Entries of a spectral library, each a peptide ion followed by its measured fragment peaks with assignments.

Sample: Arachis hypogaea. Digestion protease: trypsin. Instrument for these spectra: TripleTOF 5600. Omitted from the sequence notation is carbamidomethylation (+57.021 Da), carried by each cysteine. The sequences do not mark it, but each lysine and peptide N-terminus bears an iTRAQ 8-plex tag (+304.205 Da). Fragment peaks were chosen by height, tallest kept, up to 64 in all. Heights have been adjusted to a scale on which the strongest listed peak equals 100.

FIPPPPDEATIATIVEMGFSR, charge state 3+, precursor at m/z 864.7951
130.0634 5
136.0743 26
159.0910 8
175.1194 6 y1
187.1430 6
257.0923 4
259.0940 12
262.1534 6 y2
268.1673 5
283.1306 6
305.2155 5
331.7048 5
331.7197 5
404.2809 11
409.2139 4 y3
424.2829 5 a1
439.1813 5 PPDE internal
452.2676 21
452.2848 24 b1
461.2894 6
466.2381 8 y4
466.2583 5
504.2342 8
537.3703 4 a2
539.3135 4
565.3621 100 b2
566.3527 10
593.2459 5
593.2631 4
597.2796 14 y5
599.3222 5
608.3659 5
633.2809 12 PPPPDE internal
633.3116 6
662.4200 6 b3
663.4102 5
704.3055 4
704.3314 4
726.3242 12 y6
732.9013 6
759.4609 9 b4
787.3422 14
787.3710 12
787.3960 5
805.3482 4
806.3802 4
825.3865 30 y7
825.4094 26
825.4265 5
938.4722 8 y8
940.4615 4
1039.4863 5
1039.5199 18 y9
1039.5581 10
1068.6239 5 b7
1110.5312 17
1110.5712 40 y10
1111.6108 7
1223.6052 4
1351.6888 5
1351.7159 9 b10-H2O
1369.7200 8 b10
2139.0698 7
2208.0229 8
Confidence: 99%

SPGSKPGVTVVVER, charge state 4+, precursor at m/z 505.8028
110.0698 39
129.0997 14
130.0623 15
139.0879 14
141.0925 15
143.0983 30
145.1017 40
147.1077 20
153.1066 32
155.0796 54
158.0931 14 y1-NH3
159.0906 14
159.1042 13
160.0871 13
161.1115 15
163.0951 12
163.1117 15
173.1273 26
175.1167 68 y1
183.1484 14
199.1406 18
201.1207 28
201.1830 67
203.1798 21
205.1871 15
219.1898 38
219.2019 20
226.1544 14
229.1213 13
254.1463 14
287.1367 18 y2-NH3
300.1914 18 VTV internal
304.1643 19 y2
304.2228 14
305.2108 34 whole tag
311.1616 13
323.2260 17
337.1838 23
364.2454 18 a1
374.2242 45
374.2365 54
388.2753 14
392.2419 100 b1
403.2269 34 y3
436.2515 25
451.3158 19
454.2635 12 PGVTV internal
485.2769 14 y4-NH3
502.2906 39 y4
502.3105 38
503.3017 30
519.3328 25
553.3315 13 PGVTVV internal
601.3535 23 b7-H2O++
601.3760 42 y5
632.3609 29
668.3538 18
702.4119 82 y6
801.4657 12
858.5085 52 y8
955.5629 45 y9
956.5380 25
1047.6456 13 b5-H2O
1065.6525 60 b5
Confidence: 99%

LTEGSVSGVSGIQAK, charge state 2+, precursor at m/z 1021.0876
141.0967 3
143.0980 2
145.1014 3
147.1066 3
201.1861 4
219.1940 5
223.1977 3
305.2139 2 whole tag
386.1999 1
391.3133 1
404.2763 3
414.2114 1
417.2955 1
418.2978 11 b1
451.2975 1
451.3204 3 y1
452.3142 3
501.3351 1 b2-H2O
503.3435 2
507.3333 1
519.3496 5 b2
522.3583 4 y2
527.2831 1
576.3430 1
588.4409 1
632.4037 1 y3-H2O
633.3784 1 y3-NH3
648.3912 6 b3
650.4036 3 y3
687.3814 1
790.4005 1
792.4401 3 b5
793.4189 2
796.4140 1
802.5303 2
820.5235 2 y5
821.4742 2
873.4719 2
873.5172 2 b6-H2O
891.5024 5 b6
896.5206 2
903.4620 1
907.5289 2
907.5864 3
978.5496 4 b7
1003.5576 5
1012.0605 2
1012.0949 4 p-H2O++
1035.5682 2 b8
1134.6178 6 b9
1134.6543 2
1150.6904 5 y9
1221.6836 2 b10
1278.7417 2
1279.6560 2
1336.7823 2 y11
1391.7717 3 b12
1393.7823 2 y12
1393.8403 3
1394.8191 2
1416.7130 1
1422.7574 6
1778.0302 1
2041.1503 100
Confidence: 99%